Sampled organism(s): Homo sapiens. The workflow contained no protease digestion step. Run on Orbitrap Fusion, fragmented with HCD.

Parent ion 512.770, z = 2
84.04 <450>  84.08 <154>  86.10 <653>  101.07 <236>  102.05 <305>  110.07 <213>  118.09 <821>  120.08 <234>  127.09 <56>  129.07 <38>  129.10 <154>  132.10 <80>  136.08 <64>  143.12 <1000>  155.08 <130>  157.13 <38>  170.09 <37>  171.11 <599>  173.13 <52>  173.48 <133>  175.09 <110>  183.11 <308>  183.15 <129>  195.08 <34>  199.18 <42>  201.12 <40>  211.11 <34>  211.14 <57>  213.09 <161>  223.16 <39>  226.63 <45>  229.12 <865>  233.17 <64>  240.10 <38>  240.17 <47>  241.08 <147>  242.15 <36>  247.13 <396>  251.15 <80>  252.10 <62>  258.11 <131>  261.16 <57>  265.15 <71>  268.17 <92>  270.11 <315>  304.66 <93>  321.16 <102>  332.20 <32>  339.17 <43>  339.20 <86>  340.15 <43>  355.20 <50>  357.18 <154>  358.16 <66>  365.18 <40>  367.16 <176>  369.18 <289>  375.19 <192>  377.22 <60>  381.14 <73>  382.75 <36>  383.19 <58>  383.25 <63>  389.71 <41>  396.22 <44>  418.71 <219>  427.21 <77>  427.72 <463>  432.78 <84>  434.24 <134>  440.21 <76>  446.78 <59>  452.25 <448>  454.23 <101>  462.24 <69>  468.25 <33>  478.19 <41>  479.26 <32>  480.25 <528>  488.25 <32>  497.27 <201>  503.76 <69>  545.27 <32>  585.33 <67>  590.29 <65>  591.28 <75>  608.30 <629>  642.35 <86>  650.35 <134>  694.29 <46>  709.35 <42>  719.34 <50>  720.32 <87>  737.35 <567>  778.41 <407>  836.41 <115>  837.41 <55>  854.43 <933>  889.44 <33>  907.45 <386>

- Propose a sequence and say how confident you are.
  AVPDGPLQEV 99%

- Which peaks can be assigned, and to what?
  {"y1": 118.09, "y2": 247.13, "y3": 375.19, "y5": 585.33, "y6": 642.35, "y8": 854.43, "b2": 171.11, "b3": 268.17, "b4": 383.19, "b5": 440.21, "b7": 650.35, "b8": 778.41, "b9": 907.45, "y2-H2O": 229.12, "y3-H2O": 357.18, "y3-NH3": 358.16, "y8-H2O": 836.41, "y8-NH3": 837.41, "b4-H2O": 365.18, "b9-H2O": 889.44, "a2": 143.12, "a3": 240.17, "a4": 355.20, "precursor-H2O²⁺": 503.76, "GP-CO internal": 127.09, "GP internal": 155.08, "PL-CO internal": 183.15, "PL internal": 211.14, "PD internal": 213.09, "QE-H2O internal": 240.10, "LQ internal": 242.15, "QE internal": 258.11, "PDG internal": 270.11, "PLQ internal": 339.20, "PDGP internal": 367.16, "VPDG internal": 369.18, "GPLQ internal": 396.22, "PLQE internal": 468.25, "PDGPL internal": 480.25, "PDGPLQ internal": 608.30, "imm E-H2O": 84.04, "imm L/I": 86.10, "imm Q": 101.07, "imm E": 102.05}